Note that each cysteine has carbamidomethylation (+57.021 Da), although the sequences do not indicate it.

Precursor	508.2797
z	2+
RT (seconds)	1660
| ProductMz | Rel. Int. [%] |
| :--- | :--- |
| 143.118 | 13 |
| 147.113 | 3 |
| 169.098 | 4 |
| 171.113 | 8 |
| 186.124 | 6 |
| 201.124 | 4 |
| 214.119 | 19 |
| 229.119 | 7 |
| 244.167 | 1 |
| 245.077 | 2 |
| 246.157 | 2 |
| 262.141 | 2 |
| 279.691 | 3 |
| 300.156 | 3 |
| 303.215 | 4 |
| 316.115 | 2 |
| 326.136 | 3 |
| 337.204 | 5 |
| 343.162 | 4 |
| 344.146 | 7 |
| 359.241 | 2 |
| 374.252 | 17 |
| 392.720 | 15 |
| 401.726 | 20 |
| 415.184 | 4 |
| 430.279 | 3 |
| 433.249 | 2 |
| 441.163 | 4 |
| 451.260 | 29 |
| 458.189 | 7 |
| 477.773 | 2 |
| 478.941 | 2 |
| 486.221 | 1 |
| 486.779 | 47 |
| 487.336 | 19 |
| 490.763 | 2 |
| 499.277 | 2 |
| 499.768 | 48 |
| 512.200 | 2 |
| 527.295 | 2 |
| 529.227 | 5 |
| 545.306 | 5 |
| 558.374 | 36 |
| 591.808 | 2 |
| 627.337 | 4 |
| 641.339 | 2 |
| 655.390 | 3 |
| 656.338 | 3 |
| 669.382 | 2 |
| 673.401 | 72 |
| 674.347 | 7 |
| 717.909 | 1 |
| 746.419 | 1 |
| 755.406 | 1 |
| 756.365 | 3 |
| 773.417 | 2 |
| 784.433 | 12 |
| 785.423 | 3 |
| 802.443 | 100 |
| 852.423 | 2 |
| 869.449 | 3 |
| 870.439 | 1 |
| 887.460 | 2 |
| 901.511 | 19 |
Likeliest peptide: [Carbamyl]-AVEDAIARK
Conf.: leaning, 75%
Close rivals: none
Peak labels: 802.44 y7, 673.40 y6, 499.77 p-NH3^2, 558.37 y5, 451.26 y8^2, 401.73 y7^2, 487.34 y4, 214.12 b2, 901.51 y8, 374.25 y3, 392.72 y7-H2O^2, 784.43 y7-H2O, 344.15 int. VED, 458.19 b4, 229.12 int. VE, 186.12 a2, 337.20 y6^2, 529.23 b5, 415.18 int. VEDA, 303.22 y2, 343.16 b3, 201.12 int. VE-CO, 279.69 y5^2, 785.42 y7-NH3, 147.11 y1, 869.45 b8, 326.14 int. VED-H2O, 300.16 int. DAI, 655.39 y6-H2O, 245.08 int. ED, 316.12 int. EDA, 499.28 p-H2O^2, 852.42 b8-NH3

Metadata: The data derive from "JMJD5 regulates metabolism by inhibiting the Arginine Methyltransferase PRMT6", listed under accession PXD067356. Organisms in this study: Homo sapiens and Mus musculus. Recorded for this sample: genotype: JMJD5 wild type. Proteins were digested with trypsin. Instrument and fragmentation method: Orbitrap Fusion Lumos, HCD.